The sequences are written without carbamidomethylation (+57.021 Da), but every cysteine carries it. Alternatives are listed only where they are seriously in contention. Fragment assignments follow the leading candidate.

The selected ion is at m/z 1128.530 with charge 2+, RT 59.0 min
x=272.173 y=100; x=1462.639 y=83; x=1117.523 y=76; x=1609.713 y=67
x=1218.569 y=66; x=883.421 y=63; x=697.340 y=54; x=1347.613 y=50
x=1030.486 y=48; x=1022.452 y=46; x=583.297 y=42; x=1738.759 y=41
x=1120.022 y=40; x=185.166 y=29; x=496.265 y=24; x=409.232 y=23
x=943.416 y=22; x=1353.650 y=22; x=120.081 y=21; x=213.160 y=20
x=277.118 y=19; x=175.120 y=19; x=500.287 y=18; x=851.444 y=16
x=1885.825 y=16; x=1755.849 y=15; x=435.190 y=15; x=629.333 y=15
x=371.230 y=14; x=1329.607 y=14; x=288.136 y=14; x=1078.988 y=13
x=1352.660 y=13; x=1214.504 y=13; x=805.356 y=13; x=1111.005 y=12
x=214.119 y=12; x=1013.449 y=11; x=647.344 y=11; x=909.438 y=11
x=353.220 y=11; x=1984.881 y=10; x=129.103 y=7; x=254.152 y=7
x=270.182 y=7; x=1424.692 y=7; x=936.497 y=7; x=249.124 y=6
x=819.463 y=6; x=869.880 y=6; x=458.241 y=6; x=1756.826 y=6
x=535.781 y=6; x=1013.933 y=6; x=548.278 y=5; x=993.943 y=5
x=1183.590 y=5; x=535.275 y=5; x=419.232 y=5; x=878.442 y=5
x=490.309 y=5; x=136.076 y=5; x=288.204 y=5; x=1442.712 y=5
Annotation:
y1+: 175.120
y2+: 272.173
y3+: 409.232
y4+: 496.265
y5+: 583.297
y6+: 697.340
y7+: 883.421
y8+: 1030.486
y9+: 1117.523
y10+: 1218.569
y11+: 1347.613
y12+: 1462.639
y13+: 1609.713
y13++: 805.356
y14+: 1738.759
y14++: 869.880
y15+: 1885.825
y15++: 943.416
y16++: 993.943
y17++: 1022.452
y18++: 1078.988
b2+: 213.160
b3+: 270.182
b4+: 371.230
b6+: 647.344
b8+: 909.438
b17+: 1984.881
y11-H2O+: 1329.607
y17-NH3++: 1013.933
b4-H2O+: 353.220
b5-H2O+: 500.287
b6-H2O+: 629.333
a2+: 185.166
parent-NH3++: 1120.022
int. TF: 249.124
int. FE: 277.118
int. LGTF: 419.232
int. GTFE: 435.190
imm. F: 120.081
Peptide: VLGTFEFDETSFWNSSHPR
Match probability: 99%
Calculated monoisotopic mass: 2255.0283 Da
Cleavages seen: 18 of 18
Protein's organism: Homo sapiens
Observed mass: 2255.045 Da

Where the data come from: The specimen is from Homo sapiens. Enzyme: trypsin. Precursors were fragmented using HCD.